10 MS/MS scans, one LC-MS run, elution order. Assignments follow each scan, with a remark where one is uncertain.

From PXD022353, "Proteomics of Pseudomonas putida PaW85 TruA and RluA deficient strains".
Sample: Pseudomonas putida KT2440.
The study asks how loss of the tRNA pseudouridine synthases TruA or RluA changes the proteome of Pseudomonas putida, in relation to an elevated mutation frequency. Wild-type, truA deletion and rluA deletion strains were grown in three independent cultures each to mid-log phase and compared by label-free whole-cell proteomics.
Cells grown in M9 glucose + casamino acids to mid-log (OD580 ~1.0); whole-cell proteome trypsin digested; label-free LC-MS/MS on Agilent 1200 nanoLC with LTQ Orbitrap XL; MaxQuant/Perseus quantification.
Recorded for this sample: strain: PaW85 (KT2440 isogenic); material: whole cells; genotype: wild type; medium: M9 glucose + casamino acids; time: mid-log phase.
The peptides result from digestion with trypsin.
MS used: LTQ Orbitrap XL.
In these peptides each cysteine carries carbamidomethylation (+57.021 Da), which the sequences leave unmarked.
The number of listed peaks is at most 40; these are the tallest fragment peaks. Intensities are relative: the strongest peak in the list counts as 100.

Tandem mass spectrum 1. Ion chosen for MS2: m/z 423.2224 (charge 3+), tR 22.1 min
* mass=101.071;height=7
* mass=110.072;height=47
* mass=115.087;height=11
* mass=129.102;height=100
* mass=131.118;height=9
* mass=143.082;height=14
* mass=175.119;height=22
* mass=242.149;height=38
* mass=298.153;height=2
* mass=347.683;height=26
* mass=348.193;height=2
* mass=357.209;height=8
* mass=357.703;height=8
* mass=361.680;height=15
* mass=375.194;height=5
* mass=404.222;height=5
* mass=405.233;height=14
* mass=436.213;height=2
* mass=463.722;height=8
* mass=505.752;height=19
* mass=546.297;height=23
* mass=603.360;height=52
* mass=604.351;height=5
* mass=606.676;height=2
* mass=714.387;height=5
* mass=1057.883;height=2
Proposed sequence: AAAKADGHAAAASR
Confidence in the match: 0.80
Alternatives: another sequence or form 0.20
Measured neutral mass: 1266.645 Da
Ion assignments:
H immonium 110.072
a2 115.087
b2 143.082
y1 175.119
b8++ 361.680
y4 404.222
y10++ 463.722
y6 546.297

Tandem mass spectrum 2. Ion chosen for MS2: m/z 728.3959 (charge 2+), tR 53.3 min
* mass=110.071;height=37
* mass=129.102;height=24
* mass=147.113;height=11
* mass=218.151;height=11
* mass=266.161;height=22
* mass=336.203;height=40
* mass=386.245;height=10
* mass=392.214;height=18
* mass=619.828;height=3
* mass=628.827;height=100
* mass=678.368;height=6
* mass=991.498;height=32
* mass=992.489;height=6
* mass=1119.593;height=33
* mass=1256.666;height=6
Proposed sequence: no reliable match
Measured neutral mass: 1454.777 Da

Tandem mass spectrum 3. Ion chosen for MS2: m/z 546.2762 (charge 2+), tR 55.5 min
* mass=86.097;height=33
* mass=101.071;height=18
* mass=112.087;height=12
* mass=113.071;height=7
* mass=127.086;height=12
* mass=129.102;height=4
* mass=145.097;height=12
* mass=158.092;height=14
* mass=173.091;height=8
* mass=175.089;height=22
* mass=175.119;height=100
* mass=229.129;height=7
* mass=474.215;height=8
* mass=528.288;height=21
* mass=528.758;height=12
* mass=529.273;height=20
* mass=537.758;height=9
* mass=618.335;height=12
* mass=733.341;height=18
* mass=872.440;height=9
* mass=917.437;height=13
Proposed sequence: AMRDVCIAR
Confidence in the match: 0.30
Alternatives: ATGQFLDPSR 0.15; another sequence or form 0.55
The evidence is split between these peptides.
Measured neutral mass: 1090.538 Da
Ion assignments, taking the likeliest candidate:
L/I immonium 86.097
R-NH3 immonium 112.087
y1-NH3 158.092
a2 175.089
y1 175.119
y2-NH3 229.129
b4 474.215
prec-NH3++ 537.758
y5 618.335
y7-NH3 872.440
b8 917.437

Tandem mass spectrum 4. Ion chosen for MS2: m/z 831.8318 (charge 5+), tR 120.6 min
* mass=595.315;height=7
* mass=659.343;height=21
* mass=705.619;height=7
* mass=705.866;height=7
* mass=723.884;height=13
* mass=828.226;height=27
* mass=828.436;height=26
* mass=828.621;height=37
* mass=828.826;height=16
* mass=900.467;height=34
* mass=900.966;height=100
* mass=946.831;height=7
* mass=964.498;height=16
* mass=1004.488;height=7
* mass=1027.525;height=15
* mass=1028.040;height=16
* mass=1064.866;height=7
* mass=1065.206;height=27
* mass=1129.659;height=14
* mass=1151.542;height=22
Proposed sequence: unassigned
Measured neutral mass: 4154.123 Da

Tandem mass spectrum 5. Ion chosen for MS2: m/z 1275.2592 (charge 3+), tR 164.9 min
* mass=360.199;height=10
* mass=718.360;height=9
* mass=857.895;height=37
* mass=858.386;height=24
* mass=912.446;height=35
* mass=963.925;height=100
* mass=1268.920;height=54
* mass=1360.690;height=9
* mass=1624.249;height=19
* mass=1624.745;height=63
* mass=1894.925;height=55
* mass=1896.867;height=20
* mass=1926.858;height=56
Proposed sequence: unidentified
Measured neutral mass: 3822.756 Da

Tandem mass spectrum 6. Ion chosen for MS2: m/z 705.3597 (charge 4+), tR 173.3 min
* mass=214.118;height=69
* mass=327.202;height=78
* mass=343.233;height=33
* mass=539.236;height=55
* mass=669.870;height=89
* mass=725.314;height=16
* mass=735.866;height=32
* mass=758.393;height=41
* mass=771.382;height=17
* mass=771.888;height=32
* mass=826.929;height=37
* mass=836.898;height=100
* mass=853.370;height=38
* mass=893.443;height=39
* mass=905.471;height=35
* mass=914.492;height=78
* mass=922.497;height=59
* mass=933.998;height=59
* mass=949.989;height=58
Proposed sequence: HCQLWQVTIDQAPQAKPLESLAER
Confidence in the match: 0.90
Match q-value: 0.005; Measured neutral mass: 2817.410 Da
Ion assignments:
b4 539.236
y12++ 669.870
b5 725.314
y15++ 826.929
b6 853.370
y8 914.492
y17++ 933.998

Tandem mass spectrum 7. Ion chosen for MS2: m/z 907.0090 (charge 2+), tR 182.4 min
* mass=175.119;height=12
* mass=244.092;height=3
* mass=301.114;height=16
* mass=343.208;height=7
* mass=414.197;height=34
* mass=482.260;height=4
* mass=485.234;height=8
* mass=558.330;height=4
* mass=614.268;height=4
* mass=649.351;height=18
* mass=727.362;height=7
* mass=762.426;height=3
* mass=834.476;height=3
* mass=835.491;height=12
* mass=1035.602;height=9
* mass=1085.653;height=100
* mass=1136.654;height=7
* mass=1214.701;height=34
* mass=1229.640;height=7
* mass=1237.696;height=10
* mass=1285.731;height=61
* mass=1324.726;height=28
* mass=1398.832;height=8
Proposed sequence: IGDQLAEPLLINTSLSK picked at isotope +1
Confidence in the match: 0.90
Measured neutral mass: 1812.003 Da (M+1 peak)
Ion assignments:
int DQ 244.092
int GDQ 301.114
b4 414.197
y6 649.351
b7 727.362
y7 762.426
y10 1085.653
y11 1214.701
y12 1285.731
y13 1398.832

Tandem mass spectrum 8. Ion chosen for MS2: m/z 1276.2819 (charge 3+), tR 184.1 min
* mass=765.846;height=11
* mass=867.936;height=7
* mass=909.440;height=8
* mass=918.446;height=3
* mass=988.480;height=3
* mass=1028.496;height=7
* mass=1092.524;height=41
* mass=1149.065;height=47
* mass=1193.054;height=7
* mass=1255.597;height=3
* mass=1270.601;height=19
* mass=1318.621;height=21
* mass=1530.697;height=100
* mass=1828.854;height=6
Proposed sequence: AAETASGYIQHHLQNLTYGQLPDGSWGFAHSAAEAK
Confidence in the match: 0.60
Alternatives: another sequence or form 0.40
Measured neutral mass: 3825.824 Da
Ion assignments:
y15++ 765.846
b16++ 867.936
b17-H2O++ 909.440
b17++ 918.446
y10 988.480
b19++ 1028.496
b20++ 1092.524
b21++ 1149.065
prec-NH3+++ 1270.601
y13 1318.621
y15 1530.697
y18 1828.854

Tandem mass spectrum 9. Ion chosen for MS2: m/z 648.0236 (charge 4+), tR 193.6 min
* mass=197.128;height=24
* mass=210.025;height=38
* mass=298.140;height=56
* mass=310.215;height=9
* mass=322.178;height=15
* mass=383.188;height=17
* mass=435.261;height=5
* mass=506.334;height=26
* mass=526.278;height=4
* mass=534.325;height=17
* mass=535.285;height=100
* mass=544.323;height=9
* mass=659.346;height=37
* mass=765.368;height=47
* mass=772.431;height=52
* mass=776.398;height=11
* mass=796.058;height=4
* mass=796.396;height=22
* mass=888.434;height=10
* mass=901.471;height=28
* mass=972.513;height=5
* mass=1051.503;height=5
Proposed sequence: no peptide assigned
Measured neutral mass: 2588.065 Da

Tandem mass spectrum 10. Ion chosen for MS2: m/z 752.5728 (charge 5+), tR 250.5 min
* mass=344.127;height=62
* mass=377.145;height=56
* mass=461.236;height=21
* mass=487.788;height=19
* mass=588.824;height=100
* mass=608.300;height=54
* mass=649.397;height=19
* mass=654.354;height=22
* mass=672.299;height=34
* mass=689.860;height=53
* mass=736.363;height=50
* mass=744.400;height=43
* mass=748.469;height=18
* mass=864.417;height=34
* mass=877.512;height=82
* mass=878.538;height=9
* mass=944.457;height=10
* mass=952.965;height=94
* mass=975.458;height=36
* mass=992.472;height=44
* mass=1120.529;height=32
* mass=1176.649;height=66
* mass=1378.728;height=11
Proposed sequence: unknown
Measured neutral mass: 3757.828 Da